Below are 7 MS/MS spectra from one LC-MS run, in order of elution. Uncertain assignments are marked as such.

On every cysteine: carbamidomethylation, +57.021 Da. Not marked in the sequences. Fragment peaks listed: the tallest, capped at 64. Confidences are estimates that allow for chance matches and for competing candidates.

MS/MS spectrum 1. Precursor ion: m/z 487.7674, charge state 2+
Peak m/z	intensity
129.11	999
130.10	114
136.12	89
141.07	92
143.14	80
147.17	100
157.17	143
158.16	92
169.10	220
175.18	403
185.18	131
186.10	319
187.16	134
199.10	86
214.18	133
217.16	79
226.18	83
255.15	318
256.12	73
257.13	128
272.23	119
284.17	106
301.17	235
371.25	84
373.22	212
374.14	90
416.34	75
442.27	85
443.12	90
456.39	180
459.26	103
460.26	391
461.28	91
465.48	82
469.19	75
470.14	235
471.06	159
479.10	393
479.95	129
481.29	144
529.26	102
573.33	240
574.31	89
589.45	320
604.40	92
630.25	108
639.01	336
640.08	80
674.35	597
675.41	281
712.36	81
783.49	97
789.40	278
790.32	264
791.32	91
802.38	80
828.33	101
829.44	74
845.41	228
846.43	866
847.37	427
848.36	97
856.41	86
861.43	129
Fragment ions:
mz,ion
175.18,y1 +R
272.23,y2 +P
373.22,y3 +T
460.26,y4 +S
573.33,y5 +I
674.35,y6 +T
789.40,y7 +N[Deamidated]
846.43,y8 +G
186.10,b2 +KG
301.17,b3 +N[Deamidated]
255.15,y2-17
442.27,y4-18
169.10,b2-17
284.17,b3-17
479.10,prec-18^2+
461.28,y4 isotope
574.31,y5 isotope
675.41,y6 isotope
847.37,y8 isotope
ID: KGN[Deamidated]TISTPR, probability 99%
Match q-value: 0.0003

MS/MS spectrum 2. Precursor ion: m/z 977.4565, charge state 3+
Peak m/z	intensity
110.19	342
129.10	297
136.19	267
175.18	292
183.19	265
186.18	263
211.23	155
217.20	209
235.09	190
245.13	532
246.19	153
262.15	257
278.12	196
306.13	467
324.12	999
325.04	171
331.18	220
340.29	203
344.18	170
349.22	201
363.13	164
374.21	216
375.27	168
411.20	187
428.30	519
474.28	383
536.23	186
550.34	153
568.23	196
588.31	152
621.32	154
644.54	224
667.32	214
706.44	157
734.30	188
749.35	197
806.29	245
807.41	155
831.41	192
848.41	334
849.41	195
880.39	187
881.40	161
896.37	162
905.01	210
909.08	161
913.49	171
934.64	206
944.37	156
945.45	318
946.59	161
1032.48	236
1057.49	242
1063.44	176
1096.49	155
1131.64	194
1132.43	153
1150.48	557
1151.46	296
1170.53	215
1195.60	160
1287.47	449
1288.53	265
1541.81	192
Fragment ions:
mz,ion
175.18,y1 +R
262.15,y2 +S
474.28,y4 +VI
749.35,y6 +CD
806.29,y7 +G
1063.44,y9 +EQ
1150.48,y10 +S
1287.47,y11 +H
644.54,y11^2+
880.39,y15^2+
324.12,b3 +ADH
211.23,b4^2+ +P
568.23,b5 +F
667.32,b6 +V
363.13,b7^2+ +G
944.37,b9 +YG
1057.49,b10 +L
1170.53,b11 +L
245.13,y2-17
306.13,b3-18
110.19,immonium H
136.19,immonium Y
807.41,y7 isotope
1151.46,y10 isotope
1288.53,y11 isotope
ID: ADHPFVGYGLLPM[Oxidation]EVHSEQGCDVISR at M+1, probability 99%
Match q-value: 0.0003

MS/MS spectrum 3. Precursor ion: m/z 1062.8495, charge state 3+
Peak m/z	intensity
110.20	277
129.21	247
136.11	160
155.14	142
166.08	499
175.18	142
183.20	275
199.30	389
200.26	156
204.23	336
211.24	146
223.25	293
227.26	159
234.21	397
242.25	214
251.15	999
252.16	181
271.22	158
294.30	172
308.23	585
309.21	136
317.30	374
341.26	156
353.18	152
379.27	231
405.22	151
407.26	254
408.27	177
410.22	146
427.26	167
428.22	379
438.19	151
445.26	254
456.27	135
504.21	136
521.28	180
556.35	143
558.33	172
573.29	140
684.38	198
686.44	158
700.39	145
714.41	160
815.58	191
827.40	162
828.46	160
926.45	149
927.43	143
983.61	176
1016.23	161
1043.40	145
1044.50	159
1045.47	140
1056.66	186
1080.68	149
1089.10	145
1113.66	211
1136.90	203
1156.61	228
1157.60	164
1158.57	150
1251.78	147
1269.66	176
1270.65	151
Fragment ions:
mz,ion
204.23,y2 +GK
317.30,y3 +L
445.26,y4 +Q
558.33,y5 +I
686.44,y6 +Q
815.58,y7 +E
1157.60,y11
251.15,b2 +IH
308.23,b3 +G
407.26,b4 +V
521.28,b5 +N
684.38,b6 +Y
1136.90,b22^2+
427.26,y4-18
379.27,a4
223.25,a2 or y4^2+
110.20,immonium H
136.11,immonium Y
1158.57,y11 isotope
ID: IHGVNYSISSACATSAHCIGN[Deamidated]AVEQIQLGK, probability 30%; or IHGVNYSISSACATSAHCIGNAVEQIQLGK at M+1, probability 10%

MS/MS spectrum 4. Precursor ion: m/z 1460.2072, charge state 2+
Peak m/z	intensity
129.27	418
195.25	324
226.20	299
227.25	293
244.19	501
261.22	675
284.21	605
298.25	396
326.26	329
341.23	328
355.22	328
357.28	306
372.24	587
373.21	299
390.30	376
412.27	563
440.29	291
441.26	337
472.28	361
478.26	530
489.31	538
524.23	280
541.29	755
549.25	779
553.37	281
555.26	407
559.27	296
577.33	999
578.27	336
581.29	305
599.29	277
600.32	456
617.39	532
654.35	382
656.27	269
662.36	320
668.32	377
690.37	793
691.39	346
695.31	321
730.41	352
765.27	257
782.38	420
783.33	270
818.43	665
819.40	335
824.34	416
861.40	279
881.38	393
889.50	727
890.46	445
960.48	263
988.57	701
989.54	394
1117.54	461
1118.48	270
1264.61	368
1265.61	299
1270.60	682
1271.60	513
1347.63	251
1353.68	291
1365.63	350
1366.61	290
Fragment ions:
mz,ion
261.22,y2 +NK
390.30,y3 +E
489.31,y4 +V
617.39,y5 +Q
730.41,y6 +I
195.25,b2 +HG
478.26,b5 +GPE
577.33,b6 +V
690.37,b7 +L
818.43,b8 +Q
889.50,b9 +A
988.57,b10 +V
1117.54,b11 +E
1264.61,b12 +F
1365.63,b13 +T
599.29,y5-18
559.27,b6-18
1347.63,b13-18
662.36,a7
861.40,a9
960.48,a10
578.27,b6 isotope
691.39,b7 isotope
819.40,b8 isotope
890.46,b9 isotope
989.54,b10 isotope
1118.48,b11 isotope
1265.61,b12 isotope
1366.61,b13 isotope
ID: HGGPEVLQAVEFTPADPAEN[Deamidated]EIQVENK, probability 65%; or HGGPEVLQAVEFTPADPAENEIQVENK at M+1, probability 20%
The extra dalton could be deamidation or an isotope peak.

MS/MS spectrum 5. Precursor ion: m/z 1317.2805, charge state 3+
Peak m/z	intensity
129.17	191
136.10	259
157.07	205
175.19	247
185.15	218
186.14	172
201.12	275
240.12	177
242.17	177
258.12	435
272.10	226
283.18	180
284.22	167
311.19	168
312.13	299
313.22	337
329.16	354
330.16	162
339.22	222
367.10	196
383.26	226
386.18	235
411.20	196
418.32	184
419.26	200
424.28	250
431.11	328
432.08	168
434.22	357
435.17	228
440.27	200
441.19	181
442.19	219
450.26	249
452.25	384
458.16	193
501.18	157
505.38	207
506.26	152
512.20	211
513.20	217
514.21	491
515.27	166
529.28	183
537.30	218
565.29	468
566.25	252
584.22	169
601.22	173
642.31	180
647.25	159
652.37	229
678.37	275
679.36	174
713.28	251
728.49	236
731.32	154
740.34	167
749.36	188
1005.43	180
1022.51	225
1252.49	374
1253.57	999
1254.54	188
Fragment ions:
mz,ion
175.19,y1 +R
450.26,y3 +QM[Oxidation]
565.29,y4 +D
283.18,y4^2+
185.15,b2 +AI
313.22,b3 +Q
442.19,b4 +E
642.31,b6 +AE
713.28,b7 +A
424.28,b4-18
136.10,immonium Y
ID: AIQEAEAYPGPSLIIAYSPCEEHGYDLALSHDQM[Oxidation]R at M+2, probability 70%

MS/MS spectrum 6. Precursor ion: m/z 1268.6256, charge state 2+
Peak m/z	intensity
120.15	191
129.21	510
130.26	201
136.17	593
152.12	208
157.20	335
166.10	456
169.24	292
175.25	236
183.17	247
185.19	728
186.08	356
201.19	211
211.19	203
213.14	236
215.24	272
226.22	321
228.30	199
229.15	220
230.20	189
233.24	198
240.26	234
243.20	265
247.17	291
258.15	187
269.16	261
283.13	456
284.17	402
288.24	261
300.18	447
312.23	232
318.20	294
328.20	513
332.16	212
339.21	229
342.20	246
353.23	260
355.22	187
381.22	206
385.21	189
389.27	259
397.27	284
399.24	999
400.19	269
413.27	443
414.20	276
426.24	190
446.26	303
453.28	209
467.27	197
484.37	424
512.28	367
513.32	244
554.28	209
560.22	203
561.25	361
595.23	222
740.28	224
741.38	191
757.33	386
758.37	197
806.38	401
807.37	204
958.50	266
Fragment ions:
mz,ion
332.16,y3 +NAK
446.26,y4 +N
561.25,y5 +D
757.33,y7 +PV
958.50,y10 +GGS
185.19,b2 +AL
399.24,b4 +VD
512.28,b5 +I
381.22,b4-18
157.20,a2
120.15,immonium F
136.17,immonium Y
400.19,b4 isotope
758.37,y7 isotope
ID: ALVDIVPQGN[Deamidated]YFLM[Oxidation]GGSPVDNNAK, probability 50%; or ALVDIVPQGNYFLM[Oxidation]GGSPVDNNAK at M+1, probability 25%; or ALVDIVPQ[Deamidated]GNYFLM[Oxidation]GGSPVDNNAK, probability 15%
The extra dalton could be deamidation or an isotope peak.

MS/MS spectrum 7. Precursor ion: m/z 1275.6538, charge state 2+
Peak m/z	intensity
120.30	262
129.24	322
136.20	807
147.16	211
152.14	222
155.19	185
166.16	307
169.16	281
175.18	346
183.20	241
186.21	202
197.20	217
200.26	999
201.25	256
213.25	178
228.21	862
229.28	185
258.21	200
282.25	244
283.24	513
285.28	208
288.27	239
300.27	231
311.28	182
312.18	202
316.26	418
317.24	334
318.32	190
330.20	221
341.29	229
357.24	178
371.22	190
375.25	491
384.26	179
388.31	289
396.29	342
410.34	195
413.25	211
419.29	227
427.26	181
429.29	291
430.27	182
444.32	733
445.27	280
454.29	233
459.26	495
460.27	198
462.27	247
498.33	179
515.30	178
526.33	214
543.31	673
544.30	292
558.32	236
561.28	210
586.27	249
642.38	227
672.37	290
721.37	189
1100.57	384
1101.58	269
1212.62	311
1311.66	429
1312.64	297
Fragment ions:
mz,ion
147.16,y1 +K
317.24,y3 +GL
388.31,y4 +A
459.26,y5 +A
558.32,y6 +V
672.37,y7 +N
1100.57,y11
1311.66,y13 +PN
228.21,b2 +NI
375.25,b3 +F
462.27,b4 +S
561.28,b5 +V
300.27,y3-17
371.22,y4-17
357.24,b3-18
444.32,b4-18
543.31,b5-18
200.26,a2
136.20,immonium Y
460.27,y5 isotope
1101.58,y11 isotope
1312.64,y13 isotope
ID: NIFSVIYDGTQPNPTTENVAAGLK at M+1, probability 98%
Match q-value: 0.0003

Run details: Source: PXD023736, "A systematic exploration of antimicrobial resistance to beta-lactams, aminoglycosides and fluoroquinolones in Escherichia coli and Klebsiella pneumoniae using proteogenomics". The biological material was derived from Escherichia coli. The sample: material: cell pellet; medium: Mueller-Hinton II broth; time: overnight culture. Digested with trypsin. Setup: Orbitrap Fusion Lumos, HCD. The fragment scans are low resolution (about ±0.5 m/z).